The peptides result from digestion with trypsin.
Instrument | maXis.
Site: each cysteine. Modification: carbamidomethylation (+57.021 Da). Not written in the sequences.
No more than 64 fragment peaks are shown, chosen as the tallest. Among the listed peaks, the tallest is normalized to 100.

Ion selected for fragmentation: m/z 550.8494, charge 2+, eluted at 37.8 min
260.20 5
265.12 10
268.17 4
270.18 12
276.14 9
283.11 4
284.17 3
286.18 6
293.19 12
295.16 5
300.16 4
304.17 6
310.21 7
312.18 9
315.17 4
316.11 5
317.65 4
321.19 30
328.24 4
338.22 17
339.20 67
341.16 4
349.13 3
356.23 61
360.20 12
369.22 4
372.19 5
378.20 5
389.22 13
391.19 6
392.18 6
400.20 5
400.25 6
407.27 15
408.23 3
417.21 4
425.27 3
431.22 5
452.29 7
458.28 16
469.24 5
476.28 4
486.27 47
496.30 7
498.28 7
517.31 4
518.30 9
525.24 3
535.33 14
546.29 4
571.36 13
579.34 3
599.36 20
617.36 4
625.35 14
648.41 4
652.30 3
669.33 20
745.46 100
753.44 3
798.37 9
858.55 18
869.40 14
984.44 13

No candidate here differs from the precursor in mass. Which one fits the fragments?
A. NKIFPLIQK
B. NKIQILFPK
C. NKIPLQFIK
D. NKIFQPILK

NKIPLQFIK (C). In terms of matched b and y ions, the counts are 3 for A, 3 for B, 8 for C and 4 for D.

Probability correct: 99%
Identified fragments: 260.20 y2; 268.17 y4++; 328.24 a3; 338.22 b3-H2O; 339.20 b3-NH3; 356.23 b3; 389.22 internal LQF; 407.27 y3; 452.29 internal IPLQ; 486.27 internal PLQF; 517.31 y4-H2O; 518.30 y4-NH3; 535.33 y4; 599.36 internal PLQFI; 648.41 y5; 745.46 y6; 858.55 y7
Probably mixed in: TALTYIDAEGNWHR (3+), giving 286.18 b3; 312.18 y2; 669.33 y5; 798.37 y6; 869.40 y7; 984.44 y8